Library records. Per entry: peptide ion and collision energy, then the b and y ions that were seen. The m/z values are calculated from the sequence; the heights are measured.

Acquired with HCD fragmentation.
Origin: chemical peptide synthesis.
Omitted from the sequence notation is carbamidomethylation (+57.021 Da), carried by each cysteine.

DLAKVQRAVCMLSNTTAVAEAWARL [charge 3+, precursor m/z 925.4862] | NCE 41
132.102 10% = y1; 229.118 100% = b2; 288.203 8% = y2; 300.155 24% = b3; 359.240 14% = y3; 406.243 8% = b7²⁺
441.761 8% = b8²⁺; 491.296 8% = b9²⁺; 527.319 18% = b5; 545.319 18% = y4; 571.311 24% = b10²⁺; 616.357 69% = y5
636.831 10% = b11²⁺; 693.373 8% = b12²⁺; 695.360 12% = y13²⁺; 745.399 39% = y6; 811.478 10% = b7; 816.436 92% = y7
882.516 12% = b8; 915.505 63% = y8; 981.584 18% = b9; 986.542 57% = y9; 1087.589 45% = y10; 1124.570 12% = y20²⁺
1174.104 10% = y21²⁺; 1188.637 18% = y11; 1272.655 8% = b11; 1302.680 10% = y12; 1389.712 18% = y13

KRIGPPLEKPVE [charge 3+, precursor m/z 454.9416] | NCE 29
148.060 38% = y1; 228.158 2% = b4²⁺; 247.129 5% = y2; 276.684 100% = b5²⁺; 285.203 5% = b2; 325.211 44% = b6²⁺
344.182 46% = y3; 381.753 20% = b7²⁺; 398.287 3% = b3; 406.232 9% = y7²⁺; 446.274 10% = b8²⁺; 454.758 16% = y8²⁺
472.277 13% = y4; 510.322 16% = b9²⁺; 552.362 15% = b5; 558.848 8% = b10²⁺; 601.319 37% = y5; 608.382 26% = b11²⁺
617.861 6% = y11²⁺; 714.403 24% = y6; 762.498 4% = b7; 811.456 45% = y7; 891.541 7% = b8; 1019.636 2% = b9

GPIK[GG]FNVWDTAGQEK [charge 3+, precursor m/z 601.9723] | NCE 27
147.113 7% = y1; 155.081 12% = b2; 268.166 7% = b3; 276.155 3% = y2; 317.164 3% = y6²⁺; 386.211 4% = b6²⁺
404.214 3% = y3; 435.745 6% = b7²⁺; 461.235 23% = y4; 467.717 11% = y8²⁺; 510.303 13% = b4; 517.251 2% = y9²⁺
528.785 4% = b8²⁺; 532.273 26% = y5; 586.298 6% = b9²⁺; 633.320 47% = y6; 636.822 2% = b10²⁺; 657.372 10% = b5
748.347 100% = y7; 768.876 8% = y12²⁺; 771.415 29% = b6; 825.418 8% = y13²⁺; 870.483 66% = b7; 934.427 53% = y8
1033.495 4% = y9; 1056.562 4% = b8; 1171.589 3% = b9

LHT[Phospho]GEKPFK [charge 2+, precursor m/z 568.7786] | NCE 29
147.113 27% = y1; 251.150 100% = b2; 294.181 6% = y2; 391.234 32% = y3; 432.164 8% = b3; 512.237 68% = y8²⁺
519.329 13% = y4; 618.228 13% = b5; 705.393 33% = y6; 746.323 13% = b6; 886.407 25% = y7; 990.444 6% = b8

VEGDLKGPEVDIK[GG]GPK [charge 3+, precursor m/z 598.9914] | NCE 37
147.113 5% = y1; 229.118 32% = b2; 244.166 18% = y2; 286.140 6% = b3; 301.187 37% = y3; 401.167 3% = b4
514.251 2% = b5; 543.325 40% = y4; 548.803 7% = y9²⁺; 577.314 4% = y10²⁺; 641.362 36% = y11²⁺; 642.346 2% = b6
656.409 28% = y5; 697.904 12% = y12²⁺; 699.367 3% = b7; 755.417 3% = y13²⁺; 771.436 31% = y6; 783.928 13% = y14²⁺
796.420 7% = b8; 848.449 11% = y15²⁺; 870.504 17% = y7; 925.463 4% = b9; 999.547 7% = y8; 1024.531 2% = b10
1096.600 40% = y9; 1153.621 100% = y10; 1281.716 9% = y11

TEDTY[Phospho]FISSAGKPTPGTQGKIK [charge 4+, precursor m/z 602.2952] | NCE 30
130.102 2% = y3³⁺; 147.113 4% = y1; 231.098 22% = b2; 260.197 4% = y2; 337.713 2% = y6²⁺; 346.124 7% = b3
414.751 14% = y8²⁺; 445.313 6% = y4; 447.172 3% = b4; 457.265 3% = y14³⁺; 486.275 11% = y15³⁺; 513.801 9% = y10²⁺
573.372 6% = y5; 577.848 3% = y11²⁺; 606.359 18% = y12²⁺; 641.878 20% = y13²⁺; 685.394 36% = y14²⁺; 690.202 22% = b5
726.028 4% = y20³⁺; 728.910 100% = y15²⁺; 731.441 5% = y7; 785.452 15% = y16²⁺; 828.494 20% = y8; 837.270 34% = b6
858.986 10% = y17²⁺; 929.541 2% = y9; 950.354 4% = b7; 980.501 6% = y18²⁺; 1026.594 42% = y10

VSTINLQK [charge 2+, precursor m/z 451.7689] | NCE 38
147.113 100% = y1; 187.108 74% = b2; 275.171 28% = y2; 388.255 28% = y3; 502.298 34% = y4; 615.382 27% = y5
716.430 13% = y6; 803.462 25% = y7

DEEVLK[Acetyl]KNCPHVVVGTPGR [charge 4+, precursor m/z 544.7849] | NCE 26
165.100 10% = y3²⁺; 175.119 2% = y1; 232.140 2% = y2; 245.077 24% = b2; 329.193 26% = y3; 374.119 11% = b3
473.188 4% = b4; 474.254 3% = y13³⁺; 487.262 13% = y5; 497.914 3% = b12³⁺; 509.793 3% = y10²⁺; 530.956 9% = y14³⁺
568.651 32% = y15³⁺; 586.331 11% = y6; 601.673 38% = y16³⁺; 644.688 100% = y17³⁺; 646.830 5% = y12²⁺; 685.399 12% = y7
687.702 4% = y18³⁺; 696.832 4% = b11²⁺; 710.878 7% = y13²⁺; 746.367 8% = b12²⁺; 784.468 4% = y8; 795.901 15% = b13²⁺
845.435 5% = b14²⁺; 852.472 4% = y15²⁺; 873.946 11% = b15²⁺